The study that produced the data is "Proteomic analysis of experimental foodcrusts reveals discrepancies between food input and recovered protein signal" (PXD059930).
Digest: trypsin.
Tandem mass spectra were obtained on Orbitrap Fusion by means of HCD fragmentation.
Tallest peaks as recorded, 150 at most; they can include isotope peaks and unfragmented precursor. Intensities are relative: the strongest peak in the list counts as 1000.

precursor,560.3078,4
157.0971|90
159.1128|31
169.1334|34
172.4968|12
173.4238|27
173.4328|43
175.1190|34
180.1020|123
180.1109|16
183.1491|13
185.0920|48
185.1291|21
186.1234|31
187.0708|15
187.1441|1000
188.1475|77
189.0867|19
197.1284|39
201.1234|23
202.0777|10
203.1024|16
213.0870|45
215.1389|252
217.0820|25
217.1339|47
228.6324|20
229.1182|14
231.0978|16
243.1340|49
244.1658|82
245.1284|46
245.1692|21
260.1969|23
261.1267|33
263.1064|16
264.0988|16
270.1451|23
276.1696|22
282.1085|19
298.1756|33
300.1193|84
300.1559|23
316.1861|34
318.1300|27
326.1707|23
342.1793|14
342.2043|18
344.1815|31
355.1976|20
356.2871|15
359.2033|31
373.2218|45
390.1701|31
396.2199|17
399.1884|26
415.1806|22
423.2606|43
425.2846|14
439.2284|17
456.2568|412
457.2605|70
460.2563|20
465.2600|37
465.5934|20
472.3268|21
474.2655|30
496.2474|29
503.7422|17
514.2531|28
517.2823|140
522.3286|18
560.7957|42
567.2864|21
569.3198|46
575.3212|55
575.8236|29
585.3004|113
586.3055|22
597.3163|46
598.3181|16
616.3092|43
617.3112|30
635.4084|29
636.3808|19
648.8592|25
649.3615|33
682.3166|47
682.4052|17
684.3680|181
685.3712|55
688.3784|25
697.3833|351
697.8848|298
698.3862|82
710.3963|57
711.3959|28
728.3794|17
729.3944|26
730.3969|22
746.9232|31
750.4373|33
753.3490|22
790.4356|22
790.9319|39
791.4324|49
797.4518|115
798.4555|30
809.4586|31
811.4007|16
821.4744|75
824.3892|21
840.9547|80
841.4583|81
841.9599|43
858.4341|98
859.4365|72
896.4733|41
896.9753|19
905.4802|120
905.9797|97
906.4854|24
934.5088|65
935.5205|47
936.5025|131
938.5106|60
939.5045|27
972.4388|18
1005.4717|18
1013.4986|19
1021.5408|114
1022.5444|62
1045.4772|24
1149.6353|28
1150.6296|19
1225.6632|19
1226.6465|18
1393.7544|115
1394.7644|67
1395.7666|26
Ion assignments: y1 +R 175.1190, y3 +PS 359.2033, y3++ 180.1020, y4 +P 456.2568, y4++ 228.6324, y5 +E 585.3004, y6 +V 684.3680, y7 +I 797.4518, y8 +H 934.5088, y9 +S 1021.5408, y10 +K 1149.6353, y10++ 575.3212, y11++ +F 648.8592, y12 +P 1393.7544, y12++ 697.3833, y12+++ 465.2600, y13++ +V 746.9232, y14++ +S 790.4356, y15++ +T 840.9547, y16++ +E 905.4802, b2 +TL 215.1389, b3 +T 316.1861, y2-NH3 245.1284, y3-NH3 342.1793, y4-NH3 439.2284, y5-H2O 567.2864, y12-H2O++ 688.3784, y16-H2O++ 896.4733, b2-H2O 197.1284, b3-H2O 298.1756, b7-H2O 728.3794, a2 187.1441, internal PS-CO 157.0971, internal PS 185.0920, internal TS 189.0867, internal VE-CO 201.1234, internal ET-CO 203.1024, internal ET-H2O 213.0870, internal VE 229.1182, internal ET 231.0978, internal IE 243.1340, internal FK 276.1696, internal ETS-H2O 300.1193, internal ETS 318.1300, internal VEP 326.1707, internal IVE 342.2043, internal TIE 344.1815, internal PFK 373.2218, internal PFKS 460.2563, internal PFKSH 597.3163, internal PFKSHI 710.3963, a2 isotope 188.1475, y4 isotope 457.2605, y12+++ isotope 465.5934, y10++ isotope 575.8236, y5 isotope 586.3055, internal PFKSH isotope 598.3181, y11++ isotope 649.3615, y6 isotope 685.3712, y12++ isotope 697.8848, y12++ 2nd isotope 698.3862, internal PFKSHI isotope 711.3959, y14++ isotope 790.9319, y14++ 2nd isotope 791.4324, y7 isotope 798.4555, y15++ isotope 841.4583, y15++ 2nd isotope 841.9599, y16-H2O++ isotope 896.9753, y16++ isotope 905.9797, y16++ 2nd isotope 906.4854, y8 isotope 935.5205, y9 isotope 1022.5444, y10 isotope 1150.6296, y12 isotope 1394.7644, y12 2nd isotope 1395.7666
ID: TLTIETSVPFKSHIVEPPSR
ID confidence: near certain
Monoisotopic mass: 2237.2056 Da
Share of listed intensity explained: 73%
Observed mass: 2237.202 Da
Order not fixed by the main ion series: T1-L2, P18-S19